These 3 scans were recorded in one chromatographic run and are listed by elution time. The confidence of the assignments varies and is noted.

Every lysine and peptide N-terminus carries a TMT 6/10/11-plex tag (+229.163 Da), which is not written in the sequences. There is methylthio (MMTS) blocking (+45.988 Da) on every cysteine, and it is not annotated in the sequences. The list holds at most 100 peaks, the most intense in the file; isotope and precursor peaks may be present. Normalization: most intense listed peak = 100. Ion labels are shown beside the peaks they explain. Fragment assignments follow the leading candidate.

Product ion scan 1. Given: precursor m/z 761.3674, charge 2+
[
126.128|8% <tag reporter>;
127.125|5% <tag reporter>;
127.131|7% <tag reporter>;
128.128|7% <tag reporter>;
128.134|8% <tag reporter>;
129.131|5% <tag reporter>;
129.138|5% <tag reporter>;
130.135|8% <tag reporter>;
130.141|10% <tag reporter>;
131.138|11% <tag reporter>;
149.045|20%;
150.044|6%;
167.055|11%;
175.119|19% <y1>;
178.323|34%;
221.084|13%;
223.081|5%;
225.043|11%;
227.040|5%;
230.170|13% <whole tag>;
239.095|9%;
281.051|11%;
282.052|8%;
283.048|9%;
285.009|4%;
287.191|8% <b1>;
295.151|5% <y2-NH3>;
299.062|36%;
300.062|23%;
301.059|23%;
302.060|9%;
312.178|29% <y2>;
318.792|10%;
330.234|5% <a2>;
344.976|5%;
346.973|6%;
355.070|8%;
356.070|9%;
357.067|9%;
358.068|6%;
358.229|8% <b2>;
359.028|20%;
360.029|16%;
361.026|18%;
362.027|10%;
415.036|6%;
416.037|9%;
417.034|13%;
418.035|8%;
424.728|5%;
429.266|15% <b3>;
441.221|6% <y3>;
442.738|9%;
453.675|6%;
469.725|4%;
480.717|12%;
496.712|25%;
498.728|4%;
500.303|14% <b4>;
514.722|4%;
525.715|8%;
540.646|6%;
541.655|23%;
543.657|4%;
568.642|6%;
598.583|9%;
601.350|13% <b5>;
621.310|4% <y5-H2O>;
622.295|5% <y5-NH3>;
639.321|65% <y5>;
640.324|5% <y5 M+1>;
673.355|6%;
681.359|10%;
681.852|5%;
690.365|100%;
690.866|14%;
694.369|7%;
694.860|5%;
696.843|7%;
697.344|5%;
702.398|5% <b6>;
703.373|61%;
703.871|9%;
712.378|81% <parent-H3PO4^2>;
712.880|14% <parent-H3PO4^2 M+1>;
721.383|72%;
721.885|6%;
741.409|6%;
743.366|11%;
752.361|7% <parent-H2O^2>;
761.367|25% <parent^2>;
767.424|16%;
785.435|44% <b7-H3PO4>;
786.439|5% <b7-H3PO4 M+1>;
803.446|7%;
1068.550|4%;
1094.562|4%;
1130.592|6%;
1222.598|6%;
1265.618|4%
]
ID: GAAATTT[Phospho]PTEHR
Est. probability: 0.99

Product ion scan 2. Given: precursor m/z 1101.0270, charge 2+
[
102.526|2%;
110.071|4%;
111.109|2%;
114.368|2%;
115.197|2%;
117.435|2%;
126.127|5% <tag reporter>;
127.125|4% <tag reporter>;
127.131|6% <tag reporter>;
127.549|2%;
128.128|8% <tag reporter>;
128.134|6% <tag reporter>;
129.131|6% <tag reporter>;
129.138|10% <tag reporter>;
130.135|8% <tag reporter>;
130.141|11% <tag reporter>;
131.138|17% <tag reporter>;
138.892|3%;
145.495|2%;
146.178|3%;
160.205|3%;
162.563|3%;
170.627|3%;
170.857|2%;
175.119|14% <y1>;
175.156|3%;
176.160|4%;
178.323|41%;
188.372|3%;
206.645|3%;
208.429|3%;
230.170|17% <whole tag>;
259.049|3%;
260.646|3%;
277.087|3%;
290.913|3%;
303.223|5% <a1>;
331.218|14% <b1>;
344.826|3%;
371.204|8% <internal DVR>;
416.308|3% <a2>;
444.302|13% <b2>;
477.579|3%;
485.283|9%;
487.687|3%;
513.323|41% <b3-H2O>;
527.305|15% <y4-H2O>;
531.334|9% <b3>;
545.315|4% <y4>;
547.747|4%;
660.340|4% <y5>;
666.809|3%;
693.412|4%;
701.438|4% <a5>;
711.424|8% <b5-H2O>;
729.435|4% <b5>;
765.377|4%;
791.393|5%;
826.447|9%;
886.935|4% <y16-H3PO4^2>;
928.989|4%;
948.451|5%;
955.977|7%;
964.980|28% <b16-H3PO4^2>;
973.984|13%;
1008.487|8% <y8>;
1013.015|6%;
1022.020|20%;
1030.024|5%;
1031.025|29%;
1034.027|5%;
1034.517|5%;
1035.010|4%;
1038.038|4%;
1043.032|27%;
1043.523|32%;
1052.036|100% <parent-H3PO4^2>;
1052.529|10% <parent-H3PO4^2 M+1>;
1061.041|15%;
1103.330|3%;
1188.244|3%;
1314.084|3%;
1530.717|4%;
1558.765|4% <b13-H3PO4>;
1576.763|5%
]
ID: TLSPTPS[Phospho]AEGYQDVRDR
Est. probability: 0.70
Other possibilities: TLSPT[Phospho]PSAEGYQDVRDR (0.15); TLS[Phospho]PTPSAEGYQDVRDR (0.10)
The peaks do not settle the modification site.

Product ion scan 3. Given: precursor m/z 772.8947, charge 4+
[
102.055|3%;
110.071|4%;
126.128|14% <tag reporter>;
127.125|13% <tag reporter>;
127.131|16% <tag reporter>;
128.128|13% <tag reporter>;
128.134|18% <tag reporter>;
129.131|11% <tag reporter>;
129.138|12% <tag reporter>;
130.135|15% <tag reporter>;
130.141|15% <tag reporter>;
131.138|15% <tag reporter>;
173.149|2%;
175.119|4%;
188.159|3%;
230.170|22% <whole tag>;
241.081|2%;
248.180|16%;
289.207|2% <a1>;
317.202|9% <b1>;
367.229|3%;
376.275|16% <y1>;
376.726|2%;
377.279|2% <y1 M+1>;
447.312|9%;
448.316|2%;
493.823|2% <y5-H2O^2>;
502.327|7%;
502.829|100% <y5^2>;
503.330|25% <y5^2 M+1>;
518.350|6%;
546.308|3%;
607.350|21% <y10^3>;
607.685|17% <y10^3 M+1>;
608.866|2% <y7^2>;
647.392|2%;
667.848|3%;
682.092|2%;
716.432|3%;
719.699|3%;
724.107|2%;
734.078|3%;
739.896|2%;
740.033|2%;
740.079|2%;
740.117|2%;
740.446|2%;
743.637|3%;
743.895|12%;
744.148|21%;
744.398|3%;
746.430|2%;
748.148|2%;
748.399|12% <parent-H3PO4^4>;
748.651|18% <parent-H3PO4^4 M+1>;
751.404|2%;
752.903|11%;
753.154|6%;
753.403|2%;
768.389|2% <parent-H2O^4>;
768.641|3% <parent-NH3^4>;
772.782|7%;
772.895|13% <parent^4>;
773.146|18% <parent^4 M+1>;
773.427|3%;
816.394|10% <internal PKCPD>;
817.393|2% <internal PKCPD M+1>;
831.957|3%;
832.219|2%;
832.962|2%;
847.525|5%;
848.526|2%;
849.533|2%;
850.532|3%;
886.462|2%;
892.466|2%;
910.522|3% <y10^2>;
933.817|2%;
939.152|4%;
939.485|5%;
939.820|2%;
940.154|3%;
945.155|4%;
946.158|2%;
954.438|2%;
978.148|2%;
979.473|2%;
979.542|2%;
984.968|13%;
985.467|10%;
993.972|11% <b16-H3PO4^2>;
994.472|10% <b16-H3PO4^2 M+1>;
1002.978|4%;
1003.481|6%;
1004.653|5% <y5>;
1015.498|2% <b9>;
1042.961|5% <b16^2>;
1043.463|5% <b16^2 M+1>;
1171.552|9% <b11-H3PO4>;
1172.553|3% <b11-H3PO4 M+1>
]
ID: SPGANSNSASS[Phospho]PKCPDPSSKK
Est. probability: 0.70
Other possibilities: SPGANSNSAS[Phospho]SPKCPDPSSKK (0.15); none of these (0.15)
The peaks do not settle the modification site.

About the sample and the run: Taxon: Mus musculus. The study asks how the natural compound Corylin delays aging in mice, using proteome, phosphoproteome and lysine acetylome profiling of quadriceps, kidney and liver from male and female mice. Young, aged, and aged Corylin-treated mice are compared, with samples multiplexed by TMT 10-plex labeling alongside a pooled reference channel. These runs are the phosphoproteome part. The sample: strain: C57BL/6J; material: quadriceps muscle; extract: TiO2 phosphopeptide enrichment (acetyl-lysine flow-through); sex: male; mixed groups: young, aged, aged + Corylin, pooled reference. The digest was prepared with trypsin. Mass spectrometer: Orbitrap Fusion Lumos.